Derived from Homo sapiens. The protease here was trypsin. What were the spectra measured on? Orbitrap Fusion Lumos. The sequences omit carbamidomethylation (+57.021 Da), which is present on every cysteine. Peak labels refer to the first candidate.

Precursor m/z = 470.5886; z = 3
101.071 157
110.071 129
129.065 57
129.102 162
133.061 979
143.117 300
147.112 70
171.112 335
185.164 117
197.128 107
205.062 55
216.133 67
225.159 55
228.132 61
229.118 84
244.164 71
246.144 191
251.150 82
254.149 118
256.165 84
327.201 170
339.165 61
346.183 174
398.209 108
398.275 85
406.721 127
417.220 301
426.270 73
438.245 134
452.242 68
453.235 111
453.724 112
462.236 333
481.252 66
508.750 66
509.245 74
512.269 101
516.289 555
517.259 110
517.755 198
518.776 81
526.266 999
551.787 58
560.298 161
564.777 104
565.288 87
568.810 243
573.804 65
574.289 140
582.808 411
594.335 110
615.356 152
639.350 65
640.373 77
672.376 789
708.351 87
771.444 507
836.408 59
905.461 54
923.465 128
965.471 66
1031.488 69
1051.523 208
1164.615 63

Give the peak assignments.
526.27 (b10 2+), 133.06 (y1), 582.81 (b11 2+), 171.11 (int LG), 462.24 (b9 2+), 143.12 (int LG-CO), 1051.52 (b10), 517.76 (b10-NH3 2+), 246.14 (y2), 346.18 (b7-NH3 2+), 101.07 (imm Q), 574.29 (b11-NH3 2+), 110.07 (imm H), 923.47 (b9), 453.72 (b9-NH3 2+), 453.24 (b9-H2O 2+), 594.34 (b5), 517.26 (b10-H2O 2+), 398.21 (b8 2+), 229.12 (y2-NH3), 251.15 (int HL), 216.13 (b2), 481.25 (b4), 573.80 (b11-H2O 2+), 639.35 (b12 2+), 1164.62 (b11), 228.13 (y2-H2O), 905.46 (b9-H2O)

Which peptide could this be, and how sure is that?
SKQHLGGSQQLLN
P(correct): 0.99

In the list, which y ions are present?
y1 and y2.